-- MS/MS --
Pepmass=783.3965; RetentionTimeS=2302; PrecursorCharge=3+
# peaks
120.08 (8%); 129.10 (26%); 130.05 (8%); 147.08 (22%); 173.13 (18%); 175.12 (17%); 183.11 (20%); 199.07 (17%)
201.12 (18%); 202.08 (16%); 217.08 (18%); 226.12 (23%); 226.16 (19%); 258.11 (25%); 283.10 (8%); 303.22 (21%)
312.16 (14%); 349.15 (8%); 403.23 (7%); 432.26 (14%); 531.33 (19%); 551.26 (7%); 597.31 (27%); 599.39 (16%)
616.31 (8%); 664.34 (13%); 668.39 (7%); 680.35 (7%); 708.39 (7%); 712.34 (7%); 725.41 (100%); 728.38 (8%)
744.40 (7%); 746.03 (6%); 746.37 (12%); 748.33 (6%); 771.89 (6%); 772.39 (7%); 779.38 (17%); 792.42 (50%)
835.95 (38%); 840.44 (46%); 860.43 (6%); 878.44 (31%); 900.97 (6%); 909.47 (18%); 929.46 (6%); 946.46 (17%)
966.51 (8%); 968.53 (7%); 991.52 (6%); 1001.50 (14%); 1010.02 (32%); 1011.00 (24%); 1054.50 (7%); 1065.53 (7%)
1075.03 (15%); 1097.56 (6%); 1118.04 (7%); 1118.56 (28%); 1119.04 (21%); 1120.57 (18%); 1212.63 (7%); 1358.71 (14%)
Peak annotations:
| m/z | ion |
|---|---|
| 303.22 | y2 +RK |
| 432.26 | y3 +E |
| 531.33 | y4 +V |
| 668.39 | y5 +H |
| 725.41 | y6 +G |
| 840.44 | y7 +D |
| 968.53 | y8 +K |
| 1097.56 | y9 +E |
| 1358.71 | y11 +FN |
| 792.42 | y13++ +PK |
| 835.95 | y14++ +S |
| 909.47 | y15++ +F |
| 966.51 | y16++ +N |
| 1010.02 | y17++ +S |
| 1118.04 | y19++ +SE |
| 201.12 | b2 +IS |
| 129.10 | y1-H2O |
| 708.39 | y6-NH3 |
| 597.31 | y10-H2O++ |
| 900.97 | y15-NH3++ |
| 1001.50 | y17-NH3++ |
| 1065.53 | y18-H2O++ |
| 183.11 | b2-H2O |
| 312.16 | b3-H2O |
| 748.33 | b7-NH3 |
| 746.37 | b13-NH3++ |
| 173.13 | a2 |
| 199.07 | int(SE-H2O) |
| 202.08 | int(SN) |
| 217.08 | int(SE) |
| 226.16 | int(PK) |
| 349.15 | int(SNF) |
| 616.31 | int(PKFNE) |
| 120.08 | imm(F) |
What it could be:
1) ISESNFSPKFNEKDGHVERK, 0.99
Molecular formula: C102H158N30O34 | Calculated mass: 2347.1557 Da | Bonds covered: 16 of 19 | Measured neutral mass: 2347.168 Da

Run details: Source organism: Homo sapiens. Fragmentation was done with HCD.